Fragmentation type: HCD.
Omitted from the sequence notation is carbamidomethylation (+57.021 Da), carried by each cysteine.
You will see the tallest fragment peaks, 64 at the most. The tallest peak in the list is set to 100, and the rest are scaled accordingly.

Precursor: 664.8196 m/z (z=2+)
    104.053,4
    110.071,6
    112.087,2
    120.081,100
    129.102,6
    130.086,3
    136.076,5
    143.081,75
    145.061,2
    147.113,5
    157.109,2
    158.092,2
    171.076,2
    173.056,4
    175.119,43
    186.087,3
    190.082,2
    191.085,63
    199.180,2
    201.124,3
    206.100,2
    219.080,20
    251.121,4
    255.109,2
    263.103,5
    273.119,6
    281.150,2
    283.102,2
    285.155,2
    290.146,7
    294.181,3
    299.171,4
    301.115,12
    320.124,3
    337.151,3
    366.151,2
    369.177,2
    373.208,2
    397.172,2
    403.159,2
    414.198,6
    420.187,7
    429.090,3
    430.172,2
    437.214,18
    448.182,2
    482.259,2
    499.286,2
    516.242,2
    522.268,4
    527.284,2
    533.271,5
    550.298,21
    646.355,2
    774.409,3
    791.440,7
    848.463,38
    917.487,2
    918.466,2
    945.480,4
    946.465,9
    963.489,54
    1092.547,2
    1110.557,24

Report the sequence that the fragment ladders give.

The precursor ion at m/z 664.8196 carries charge 2+, so its neutral mass is 1327.625 Da.

We read the y series from the C-terminus, starting from water plus a proton (19.018):
y1 175.119: +156.101 = R
y2 290.146: +115.027 = D
y3 437.214: +147.068 = F
y4 550.298: +113.084 = L/I
y6 791.440: +241.142 = maybe L/I + Q; order not shown
y7 848.463: +57.023 = G
y8 963.489: +115.026 = tentatively D
y9 1110.557: +147.068 = F
Delta mass, final y ion to intact peptide (MH+): 218.07 = maybe A + M(+15.99), or M + S; order not shown

b ions in order from the N-terminus, measured from a proton (1.007):
b2 219.080: +218.073 = maybe A + M(+15.99), or M + S; order not shown
b3 366.151: +147.071 = F

These singly charged ions give only part of the sequence: [218.073 Da]F[115.026 Da]G[241.142 Da]LFDR. Any L could be I.

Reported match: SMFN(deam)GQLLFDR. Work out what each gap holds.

The gap of 218.073 is SM, calculated 218.073.
The gap of 115.026 is N(deam), calculated 115.027.
The gap of 241.142 is QL, calculated 241.143.
Total: 1327.623 Da calculated, 1327.625 Da from the precursor.

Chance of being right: 99%
Ion assignments: 104.053 immonium M, 112.087 immonium R-NH3, 120.081 immonium F, 145.061 internal-N(deam)G-CO, 157.109 y1-H2O, 158.092 y1-NH3, 173.056 internal-N(deam)G, 175.119 y1, 186.087 internal-GQ, 191.085 a2, 219.080 b2, 263.103 internal-FN(deam), 273.119 y2-NH3, 290.146 y2, 299.171 internal-GQL, 301.115 internal-N(deam)GQ, 320.124 internal-FN(deam)G, 366.151 b3, 414.198 internal-N(deam)GQL, 420.187 y3-NH3, 437.214 y3, 448.182 internal-FN(deam)GQ, 533.271 y4-NH3, 550.298 y4, 646.355 y5-NH3, 774.409 y6-NH3, 791.440 y6, 848.463 y7, 945.480 y8-H2O, 946.465 y8-NH3, 963.489 y8, 1092.547 y9-H2O, 1110.557 y9